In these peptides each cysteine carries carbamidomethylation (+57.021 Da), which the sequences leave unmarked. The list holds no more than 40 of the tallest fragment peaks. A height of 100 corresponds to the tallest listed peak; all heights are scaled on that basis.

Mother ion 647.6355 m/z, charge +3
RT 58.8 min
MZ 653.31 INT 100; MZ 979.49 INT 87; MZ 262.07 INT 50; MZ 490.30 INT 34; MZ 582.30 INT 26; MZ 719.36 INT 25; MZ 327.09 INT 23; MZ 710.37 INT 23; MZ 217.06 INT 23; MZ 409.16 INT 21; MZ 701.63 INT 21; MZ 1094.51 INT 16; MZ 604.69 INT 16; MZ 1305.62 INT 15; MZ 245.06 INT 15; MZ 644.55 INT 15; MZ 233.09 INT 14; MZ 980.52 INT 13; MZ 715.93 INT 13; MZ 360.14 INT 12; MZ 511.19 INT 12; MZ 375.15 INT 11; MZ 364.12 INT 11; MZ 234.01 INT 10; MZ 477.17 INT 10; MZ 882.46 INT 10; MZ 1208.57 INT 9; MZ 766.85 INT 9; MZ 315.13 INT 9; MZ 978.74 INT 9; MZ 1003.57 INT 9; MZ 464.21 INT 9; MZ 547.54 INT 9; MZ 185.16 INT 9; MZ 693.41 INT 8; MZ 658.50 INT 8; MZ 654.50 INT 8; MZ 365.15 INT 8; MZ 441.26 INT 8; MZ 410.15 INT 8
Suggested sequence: FNFLNPNDPYHAYYR[Label:13C(6)15N(4)] (prob. 99%)
Monoisotopic mass: 1939.8881 Da; Error: -1.8 ppm; Intensity explained: 71%; Bond coverage: 12 of 14; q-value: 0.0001; From protein: Splicing factor 3A subunit 1 (SF3A1, Q15459); Protein positions: 81-95; Protein's organism: Homo sapiens; Precursor neutral mass: 1939.885 Da; Stretches of unproven order: F1-N2
Assigned peaks:
MZ 653.31 INT 100 = y10++; MZ 979.49 INT 87 = y7; MZ 262.07 INT 50 = b2; MZ 490.30 INT 34 = y7++; MZ 582.30 INT 26 = y4; MZ 719.36 INT 25 = y5; MZ 327.09 INT 23 = n/a; MZ 710.37 INT 23 = y11++; MZ 217.06 INT 23 = n/a; MZ 409.16 INT 21 = b3; MZ 701.63 INT 21 = n/a; MZ 1094.51 INT 16 = y8; MZ 604.69 INT 16 = y9++; MZ 1305.62 INT 15 = y10; MZ 245.06 INT 15 = b2-NH3; MZ 644.55 INT 15 = y10-H2O++; MZ 233.09 INT 14 = n/a; MZ 980.52 INT 13 = y7 13C; MZ 715.93 INT 13 = b12++; MZ 360.14 INT 12 = n/a; MZ 511.19 INT 12 = y3; MZ 375.15 INT 11 = n/a; MZ 364.12 INT 11 = n/a; MZ 234.01 INT 10 = n/a; MZ 477.17 INT 10 = n/a; MZ 882.46 INT 10 = y6; MZ 1208.57 INT 9 = y9; MZ 766.85 INT 9 = y12++; MZ 315.13 INT 9 = n/a; MZ 978.74 INT 9 = n/a; MZ 1003.57 INT 9 = n/a; MZ 464.21 INT 9 = n/a; MZ 547.54 INT 9 = n/a; MZ 185.16 INT 9 = y1; MZ 693.41 INT 8 = n/a; MZ 658.50 INT 8 = n/a; MZ 654.50 INT 8 = n/a; MZ 365.15 INT 8 = n/a; MZ 441.26 INT 8 = n/a; MZ 410.15 INT 8 = b3 13C

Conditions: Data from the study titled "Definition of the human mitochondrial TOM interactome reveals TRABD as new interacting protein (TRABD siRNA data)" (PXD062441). Sample source (organism): Homo sapiens. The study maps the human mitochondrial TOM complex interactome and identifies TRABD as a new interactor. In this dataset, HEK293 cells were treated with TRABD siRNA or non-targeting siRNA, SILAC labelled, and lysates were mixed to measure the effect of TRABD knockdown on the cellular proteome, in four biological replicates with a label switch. Sample conditions: strain: HEK293 Flp-In T-REx; material: whole cell lysate; medium: SILAC DMEM high glucose with 10% dialyzed FBS; time: 72 h after siRNA transfection; silac mix: TRABD siRNA versus non-targeting siRNA. Protease: trypsin. The measurements used Orbitrap Ascend as the mass spectrometer and HCD for fragmentation. The fragment scans are low resolution (about ±0.5 m/z).